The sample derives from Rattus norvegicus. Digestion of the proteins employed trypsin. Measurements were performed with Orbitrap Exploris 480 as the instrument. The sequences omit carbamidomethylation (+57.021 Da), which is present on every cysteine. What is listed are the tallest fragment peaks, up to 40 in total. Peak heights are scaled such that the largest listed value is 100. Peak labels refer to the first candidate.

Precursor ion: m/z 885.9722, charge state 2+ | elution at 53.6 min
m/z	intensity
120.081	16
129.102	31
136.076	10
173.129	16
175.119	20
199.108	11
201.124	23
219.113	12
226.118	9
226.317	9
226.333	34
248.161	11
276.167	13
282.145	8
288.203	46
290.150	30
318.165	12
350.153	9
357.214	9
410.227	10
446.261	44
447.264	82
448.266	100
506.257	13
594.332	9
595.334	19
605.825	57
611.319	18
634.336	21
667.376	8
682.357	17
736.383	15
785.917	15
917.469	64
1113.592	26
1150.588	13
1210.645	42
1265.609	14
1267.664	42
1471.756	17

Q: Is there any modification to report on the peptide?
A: No.

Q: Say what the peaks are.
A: 175.119 y1+ +R | 276.167 y2+ +T | 506.257 y4+ +TE | 917.469 y8+ | 1113.592 y10+ +PV | 1210.645 y11+ +P | 605.825 y11++ | 1267.664 y12+ +G | 634.336 y12++ | 1471.756 y14+ +GF | 736.383 y14++ | 785.917 y15++ +V | 201.124 b2+ +SL | 357.214 b4+ +VG | 173.129 a2+ | 120.081 imm F

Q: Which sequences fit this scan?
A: SLVGFGPPVPAKDTETR
Confidence: 99%

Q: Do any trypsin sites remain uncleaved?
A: Missed cleavage count: 1; located after K12.

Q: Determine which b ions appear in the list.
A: b2 and b4.

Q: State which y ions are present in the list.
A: y1, y2, y4, y8, y10, y11, y12, y14 and y15.